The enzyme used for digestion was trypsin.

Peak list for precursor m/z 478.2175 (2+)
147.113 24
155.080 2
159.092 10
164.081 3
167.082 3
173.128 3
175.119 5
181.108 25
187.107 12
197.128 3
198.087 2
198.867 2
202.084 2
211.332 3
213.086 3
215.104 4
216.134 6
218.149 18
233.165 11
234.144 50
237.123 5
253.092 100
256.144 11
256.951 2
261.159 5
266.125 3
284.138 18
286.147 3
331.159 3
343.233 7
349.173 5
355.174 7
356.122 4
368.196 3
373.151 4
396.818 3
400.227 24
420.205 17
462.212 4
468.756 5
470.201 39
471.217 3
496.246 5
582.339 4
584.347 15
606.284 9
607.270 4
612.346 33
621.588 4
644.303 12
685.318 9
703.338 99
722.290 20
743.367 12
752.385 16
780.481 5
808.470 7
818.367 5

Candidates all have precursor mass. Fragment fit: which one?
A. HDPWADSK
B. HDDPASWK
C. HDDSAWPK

A

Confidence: 99%
Assignments: 147.113 is y1, 159.092 is immonium W, 213.086 is internal DP, 216.134 is y2-H2O, 234.144 is y2, 253.092 is b2, 256.144 is internal PW-CO, 284.138 is internal PW, 331.159 is y3-H2O, 349.173 is y3, 355.174 is internal PWA, 373.151 is internal WAD, 420.205 is y4, 470.201 is internal DPWA, 606.284 is y5, 607.270 is b5, 685.318 is y6-H2O, 703.338 is y6, 722.290 is b6, 818.367 is y7